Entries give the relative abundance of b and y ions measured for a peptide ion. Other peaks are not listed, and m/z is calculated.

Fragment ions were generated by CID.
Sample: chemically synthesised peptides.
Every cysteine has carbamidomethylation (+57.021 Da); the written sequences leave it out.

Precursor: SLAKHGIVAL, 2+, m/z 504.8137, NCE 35
201.123 19 b2
203.139 18 y2
269.161 1 b5++
272.160 4 b3
297.672 1 b6++
302.207 8 y3
305.190 1 y6++
354.214 7 b7++
369.237 2 y7++
400.255 2 b4
403.748 49 b8++
404.756 42 y8++
415.292 2 y4
439.266 100 b9++
461.298 5 y9++
472.313 7 y5
537.314 2 b5
594.336 4 b6
609.372 11 y6
707.420 40 b7
737.467 10 y7
806.488 37 b8
808.504 27 y8
877.525 7 b9
921.588 1 y9

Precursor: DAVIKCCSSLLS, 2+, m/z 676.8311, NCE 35
187.071 1 b2
219.134 6 y2
286.140 13 b3
332.218 2 y3
344.178 1 b6++
399.224 13 b4
419.250 2 y4
424.194 1 b7++
467.710 1 b8++
506.282 4 y5
511.226 8 b9++
527.319 6 b5
534.265 3 y9++
567.768 54 b10++
583.799 7 y10++
619.318 2 y11++
624.310 100 b11++
666.313 1 y6
687.349 2 b6
826.343 8 y7
847.380 8 b7
934.412 7 b8
954.438 18 y8
1021.444 8 b9
1067.522 15 y9
1134.528 37 b10
1166.591 1 y10
1247.612 1 b11

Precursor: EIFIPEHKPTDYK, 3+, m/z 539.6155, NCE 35
213.105 1 y3++
243.134 2 b2
310.176 59 y2
312.155 1 y5++
376.203 1 y6++
390.202 1 b3
433.724 1 b7++
444.732 4 y7++
497.771 1 b8++
503.286 1 b4
509.254 2 y8++
526.251 1 y4
546.298 1 b9++
557.780 100 y9++
600.339 1 b5
614.322 11 y10++
623.304 2 y5
654.335 20 b11++
687.856 36 y11++
729.382 1 b6
735.867 1 b12++
744.398 1 y12++
751.398 1 y6
866.441 1 b7
888.457 1 y7
994.536 1 b8
1017.500 1 y8
1114.553 1 y9
1227.637 1 y10

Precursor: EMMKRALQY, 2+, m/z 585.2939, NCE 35
260.617 8 b4++
325.685 1 y5++
338.667 1 b5++
374.186 33 b6++
392.131 5 b3
423.224 7 y3
430.728 35 b7++
520.773 100 y8++
650.362 88 y5
676.327 16 b5
747.364 17 b6
778.457 57 y6
860.448 76 b7
909.497 56 y7
988.507 11 b8
1040.538 1 y8

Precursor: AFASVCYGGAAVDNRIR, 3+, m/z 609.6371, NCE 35
175.119 1 y1
219.113 11 b2
279.677 1 y4++
288.203 1 y2
290.150 5 b3
337.191 1 y5++
377.182 3 b4
386.725 1 y6++
422.243 1 y7++
444.304 1 y3
476.250 3 b5
486.273 1 y9++
514.783 3 y10++
558.347 1 y4
596.315 6 y11++
636.281 1 b6
673.374 1 y5
676.330 22 y12++
725.865 17 y13++
769.381 45 y14++
770.354 11 b15++
772.442 1 y6
799.344 1 b7
804.899 100 y15++
826.896 1 b16++
913.387 1 b9
914.517 1 y8
971.538 1 y9
984.424 1 b10
1055.462 1 b11
1269.557 1 b13

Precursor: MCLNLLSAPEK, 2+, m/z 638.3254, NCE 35
266.142 1 y5++
276.155 3 y2
292.078 29 b2
322.684 1 y6++
373.208 100 y3
379.226 1 y7++
405.162 16 b3
436.248 1 y8++
444.245 46 y4
519.205 10 b4
531.277 81 y5
572.805 20 y10++
632.289 6 b5
644.361 28 y6
745.374 27 b6
757.445 22 y7
832.406 12 b7
871.488 55 y8
903.443 38 b8
984.572 79 y9
1000.495 4 b9
1129.538 8 b10
1144.603 13 y10